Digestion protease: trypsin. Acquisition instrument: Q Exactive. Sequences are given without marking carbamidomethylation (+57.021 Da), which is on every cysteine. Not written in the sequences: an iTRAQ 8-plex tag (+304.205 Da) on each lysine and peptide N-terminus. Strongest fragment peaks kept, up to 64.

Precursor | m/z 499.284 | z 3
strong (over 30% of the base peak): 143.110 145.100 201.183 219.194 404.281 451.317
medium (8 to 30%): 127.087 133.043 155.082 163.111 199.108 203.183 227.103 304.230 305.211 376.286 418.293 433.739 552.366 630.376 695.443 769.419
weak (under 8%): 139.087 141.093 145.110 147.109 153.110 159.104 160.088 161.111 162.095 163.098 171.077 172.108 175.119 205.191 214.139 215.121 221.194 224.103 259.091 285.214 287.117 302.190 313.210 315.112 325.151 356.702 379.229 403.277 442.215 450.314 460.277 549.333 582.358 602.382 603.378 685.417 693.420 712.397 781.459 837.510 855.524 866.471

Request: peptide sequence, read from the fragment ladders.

With a charge of 3+, the precursor at m/z 499.284 amounts to 1494.830 Da as a neutral molecule.

y series, C-terminal end first, starting from the mass of water plus a proton (19.018):
y1 451.317: +432.299 = K(+304.21)
y2 552.366: +101.049 = T
y3 712.397: +160.031 = C(+57.02)
y4 769.419: +57.022 = G
y5 866.471: +97.052 = P
Beyond the last y ion, up to the whole peptide (MH+): 629.37 = residues left unassigned

b series read N-terminus first; origin at a proton (1.007):
b1 404.281: +403.274 = V with the terminal +304.21
b3 630.376: +226.095 = a gap, perhaps E + P

From these steps alone: V[gap 226.095]PGCTK.

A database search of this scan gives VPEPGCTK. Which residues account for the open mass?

The gap of 226.095 is PE, calculated 226.095.
Its calculated mass is 1494.833 Da, and the precursor gives 1494.830.

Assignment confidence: 99%
Assignments: [(133.043, "C(cam) immonium"), (305.211, "intact tag"), (315.112, "internal PGC"), (356.702, "y3^2+"), (376.286, "a1"), (404.281, "b1"), (433.739, "y5^2+"), (451.317, "y1"), (552.366, "y2"), (602.382, "a3"), (630.376, "b3"), (712.397, "y3"), (769.419, "y4"), (866.471, "y5")]